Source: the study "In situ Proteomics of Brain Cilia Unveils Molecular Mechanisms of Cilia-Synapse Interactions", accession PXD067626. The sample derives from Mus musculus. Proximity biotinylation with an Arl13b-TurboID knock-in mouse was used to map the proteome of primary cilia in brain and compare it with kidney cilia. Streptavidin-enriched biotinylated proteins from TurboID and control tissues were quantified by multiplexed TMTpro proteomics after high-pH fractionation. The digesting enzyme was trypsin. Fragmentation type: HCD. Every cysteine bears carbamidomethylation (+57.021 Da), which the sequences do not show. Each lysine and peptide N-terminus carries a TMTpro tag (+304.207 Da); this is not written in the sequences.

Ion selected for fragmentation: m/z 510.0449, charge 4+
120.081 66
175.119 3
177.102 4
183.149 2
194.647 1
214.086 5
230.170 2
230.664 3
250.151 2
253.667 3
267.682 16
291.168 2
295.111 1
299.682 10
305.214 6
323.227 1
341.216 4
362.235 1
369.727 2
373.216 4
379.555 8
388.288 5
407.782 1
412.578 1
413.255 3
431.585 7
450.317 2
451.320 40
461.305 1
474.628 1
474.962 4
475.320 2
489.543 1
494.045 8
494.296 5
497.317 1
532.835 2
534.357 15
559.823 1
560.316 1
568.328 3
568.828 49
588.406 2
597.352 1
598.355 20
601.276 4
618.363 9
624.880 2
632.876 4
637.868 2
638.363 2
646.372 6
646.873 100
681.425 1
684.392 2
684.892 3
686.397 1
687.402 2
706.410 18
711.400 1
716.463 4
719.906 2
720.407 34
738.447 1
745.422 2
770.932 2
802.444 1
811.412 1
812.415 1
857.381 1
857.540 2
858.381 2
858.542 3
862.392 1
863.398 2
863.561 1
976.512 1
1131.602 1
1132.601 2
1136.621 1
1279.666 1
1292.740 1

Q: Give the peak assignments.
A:
451.320,y1
598.355,y2
299.682,y2^2+
745.422,y3
373.216,y3^2+
802.444,y4
684.892,y9^2+
362.235,b1
250.151,b2^2+
413.255,b5^2+
341.216,b7^3+
568.828,b8^2+
379.555,b8^3+
618.363,b9^2+
412.578,b9^3+
1292.740,b10
646.873,b10^2+
431.585,b10^3+
720.407,b11^2+
534.357,y2-CH4SO
267.682,y2-CH4SO^2+
291.168,y2-NH3^2+
681.425,y3-CH4SO
738.447,y4-CH4SO
559.823,b8-H2O^2+
560.316,b8-NH3^2+
637.868,b10-H2O^2+
638.363,b10-NH3^2+
711.400,b11-H2O^2+
494.045,precursor-CH4SO^4+
295.111,internal FM[+15.9949]
120.081,imm(F)
305.214,intact tag
494.296,precursor-CH4SO^4+ isotope

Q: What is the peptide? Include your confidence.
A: GHGLRPVDVGFM[+15.9949]K
Match probability: 99%

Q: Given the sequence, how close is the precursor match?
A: m/z (calc) = 510.0444; error = +0.9 ppm.

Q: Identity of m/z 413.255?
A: At m/z 413.255 the ion is b5^2+, which denotes the first 5 residues (GHGLR), charge 2+.